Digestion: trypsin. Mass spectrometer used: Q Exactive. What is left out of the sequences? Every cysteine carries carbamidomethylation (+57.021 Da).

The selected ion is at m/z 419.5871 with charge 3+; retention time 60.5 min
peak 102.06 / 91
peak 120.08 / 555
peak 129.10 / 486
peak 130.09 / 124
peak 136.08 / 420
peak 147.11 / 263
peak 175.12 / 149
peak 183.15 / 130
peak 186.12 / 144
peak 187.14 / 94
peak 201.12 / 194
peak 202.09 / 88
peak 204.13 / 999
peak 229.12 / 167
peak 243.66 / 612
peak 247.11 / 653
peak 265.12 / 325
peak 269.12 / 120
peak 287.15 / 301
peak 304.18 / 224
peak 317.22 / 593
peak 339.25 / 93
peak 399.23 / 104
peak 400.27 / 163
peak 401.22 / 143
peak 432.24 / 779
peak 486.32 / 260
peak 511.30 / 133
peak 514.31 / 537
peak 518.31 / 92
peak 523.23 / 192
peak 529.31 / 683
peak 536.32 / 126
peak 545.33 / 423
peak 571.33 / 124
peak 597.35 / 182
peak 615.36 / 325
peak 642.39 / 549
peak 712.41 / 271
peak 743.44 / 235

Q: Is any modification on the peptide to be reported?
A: None.

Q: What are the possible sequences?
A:
1. FRPITLERPK, probability 0.99

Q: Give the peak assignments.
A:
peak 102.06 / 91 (immonium E)
peak 120.08 / 555 (immonium F)
peak 129.10 / 486 (y1-H2O)
peak 130.09 / 124 (y1-NH3)
peak 136.08 / 420 (none)
peak 147.11 / 263 (y1)
peak 175.12 / 149 (none)
peak 183.15 / 130 (none)
peak 186.12 / 144 (none)
peak 187.14 / 94 (none)
peak 201.12 / 194 (none)
peak 202.09 / 88 (none)
peak 204.13 / 999 (none)
peak 229.12 / 167 (none)
peak 243.66 / 612 (none)
peak 247.11 / 653 (none)
peak 265.12 / 325 (none)
peak 269.12 / 120 (none)
peak 287.15 / 301 (b2-NH3)
peak 304.18 / 224 (b2)
peak 317.22 / 593 (none)
peak 339.25 / 93 (none)
peak 399.23 / 104 (int(LER))
peak 400.27 / 163 (y3)
peak 401.22 / 143 (none)
peak 432.24 / 779 (none)
peak 486.32 / 260 (a4)
peak 511.30 / 133 (y4-H2O)
peak 514.31 / 537 (b4)
peak 518.31 / 92 (none)
peak 523.23 / 192 (none)
peak 529.31 / 683 (y4)
peak 536.32 / 126 (none)
peak 545.33 / 423 (none)
peak 571.33 / 124 (none)
peak 597.35 / 182 (b5-H2O)
peak 615.36 / 325 (b5)
peak 642.39 / 549 (y5)
peak 712.41 / 271 (none)
peak 743.44 / 235 (y6)

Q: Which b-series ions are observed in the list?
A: b2, b4 and b5.

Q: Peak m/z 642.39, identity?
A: The ion at m/z 642.39 is y5, corresponding to the last 5 residues (LERPK), charge 1+.

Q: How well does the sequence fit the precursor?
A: We calculate m/z 419.5873, so the error is -0.5 ppm.

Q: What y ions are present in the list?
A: y1, y3, y4, y5 and y6.